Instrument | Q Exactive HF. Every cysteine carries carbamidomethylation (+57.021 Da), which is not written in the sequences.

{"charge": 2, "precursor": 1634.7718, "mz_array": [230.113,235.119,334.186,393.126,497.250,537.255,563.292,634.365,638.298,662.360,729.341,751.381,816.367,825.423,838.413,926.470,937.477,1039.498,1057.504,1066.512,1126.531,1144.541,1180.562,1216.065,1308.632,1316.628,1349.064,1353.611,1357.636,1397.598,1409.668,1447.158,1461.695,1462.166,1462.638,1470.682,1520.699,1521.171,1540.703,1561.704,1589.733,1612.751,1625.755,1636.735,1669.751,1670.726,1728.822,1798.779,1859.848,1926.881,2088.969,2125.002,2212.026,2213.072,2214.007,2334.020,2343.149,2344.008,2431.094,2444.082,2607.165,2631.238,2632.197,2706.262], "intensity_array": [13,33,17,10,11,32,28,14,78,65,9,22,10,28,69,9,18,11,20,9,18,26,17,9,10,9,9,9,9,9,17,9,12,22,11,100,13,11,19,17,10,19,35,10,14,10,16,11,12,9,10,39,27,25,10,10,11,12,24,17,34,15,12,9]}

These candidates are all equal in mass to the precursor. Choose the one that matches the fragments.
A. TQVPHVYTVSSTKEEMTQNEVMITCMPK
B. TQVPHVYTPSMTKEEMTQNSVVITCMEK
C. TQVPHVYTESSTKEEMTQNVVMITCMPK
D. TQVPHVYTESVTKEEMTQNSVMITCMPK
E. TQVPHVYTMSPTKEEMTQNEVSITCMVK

Answer: E (TQVPHVYTMSPTKEEMTQNEVSITCMVK).

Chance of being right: 99%
Assigned peaks: 230.113 b2, 235.119 int PH, 334.186 int VPH, 393.126 int TCM, 497.250 int PHVY, 537.255 y4, 563.292 b5, 634.365 a6, 638.298 y5, 662.360 b6, 729.341 int PHVYTM, 751.381 y6, 825.423 b7, 838.413 y7, 926.470 b8, 937.477 y8, 1039.498 b9-H2O, 1057.504 b9, 1066.512 y9, 1126.531 b10-H2O, 1144.541 b10, 1180.562 y10, 1216.065 b21^2+, 1308.632 y11, 1353.611 y23^2+, 1357.636 b24-H2O^2+, 1409.668 y12, 1461.695 y25-H2O^2+, 1462.166 y25-NH3^2+, 1470.682 y25^2+, 1540.703 y13, 1561.704 b27^2+, 1625.755 precursor-H2O^2+, 1669.751 y14, 1728.822 b15, 1798.779 y15, 1859.848 b16, 1926.881 y16, 2088.969 b18, 2125.002 y18, 2212.026 y19, 2431.094 b21, 2444.082 y21, 2607.165 y22, 2631.238 b23, 2706.262 y23